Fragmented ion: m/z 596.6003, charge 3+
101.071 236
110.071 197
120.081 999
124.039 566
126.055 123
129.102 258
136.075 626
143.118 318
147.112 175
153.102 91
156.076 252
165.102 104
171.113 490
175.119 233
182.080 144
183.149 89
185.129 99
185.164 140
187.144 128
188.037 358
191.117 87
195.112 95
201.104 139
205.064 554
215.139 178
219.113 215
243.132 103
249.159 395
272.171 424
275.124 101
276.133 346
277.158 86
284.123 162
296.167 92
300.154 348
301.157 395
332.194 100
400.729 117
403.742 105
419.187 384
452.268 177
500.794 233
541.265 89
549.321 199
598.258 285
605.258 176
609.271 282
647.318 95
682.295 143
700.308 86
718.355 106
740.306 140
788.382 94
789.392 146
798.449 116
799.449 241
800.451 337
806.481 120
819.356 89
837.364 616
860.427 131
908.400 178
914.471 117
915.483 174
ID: GM[Oxidation]VDSVFQAPMGTGTHH [0.90]
Error: +1.3 ppm; Bond coverage: 7 of 16; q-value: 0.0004; Cleavage: one end was not made by the enzyme
Assignments:
- immonium Q, 101.071
- immonium H, 110.071
- immonium F, 120.081
- y1, 156.076
- b2, 205.064
- y2-H2O, 275.124
- a3, 276.133
- y8++, 419.187
- b6, 605.258
- y6, 609.271
- y7, 740.306
- y8-H2O, 819.356
- y8, 837.364
- y9, 908.400

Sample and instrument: Sample: Arabidopsis thaliana. Sample conditions: material: anthers; time: flower stage 12-15; genotype: QQS overexpression (35S:QQS-GFP); extract: anti-GFP immunoprecipitation. Enzyme: trypsin. Recorded with HCD fragmentation (instrument: LTQ).